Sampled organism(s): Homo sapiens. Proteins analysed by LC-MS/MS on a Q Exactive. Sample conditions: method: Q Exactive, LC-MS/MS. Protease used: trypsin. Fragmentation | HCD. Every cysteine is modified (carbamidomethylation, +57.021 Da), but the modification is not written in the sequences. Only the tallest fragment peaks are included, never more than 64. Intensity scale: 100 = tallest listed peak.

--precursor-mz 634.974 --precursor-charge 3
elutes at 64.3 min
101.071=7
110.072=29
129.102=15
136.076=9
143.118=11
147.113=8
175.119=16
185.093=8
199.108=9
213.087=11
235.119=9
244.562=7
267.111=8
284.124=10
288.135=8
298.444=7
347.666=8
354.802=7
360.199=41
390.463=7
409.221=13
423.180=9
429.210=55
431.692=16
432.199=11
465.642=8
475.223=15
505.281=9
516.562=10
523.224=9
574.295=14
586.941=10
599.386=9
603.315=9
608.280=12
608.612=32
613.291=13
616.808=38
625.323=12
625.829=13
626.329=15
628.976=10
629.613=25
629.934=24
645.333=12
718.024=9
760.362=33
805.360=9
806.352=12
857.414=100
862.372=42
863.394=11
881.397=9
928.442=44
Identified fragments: 175.119 y1, 360.199 y3, 475.223 y4, 574.295 y5, 645.333 y6, 760.362 y7, 857.414 y8, 429.210 y8 2+, 928.442 y9, 523.224 b4, 805.360 b7, 862.372 b8, 431.692 b8 2+, 423.180 b8-NH3 2+, 101.071 a1, 628.976 precursor-H2O 3+, 185.093 int(PD-CO), 213.087 int(PD), 267.111 int(HE), 284.124 int(APD), 110.072 Imm-H
Top hit: QHEQPGQGIAPDAVN[Deamidated]GQR (very strong, 99%)
Monoisotopic mass: 1901.8980 Da
Precursor neutral mass: 1901.900 Da
Stretches of unproven order: Q1-Q4, P5-Q7, G16-Q17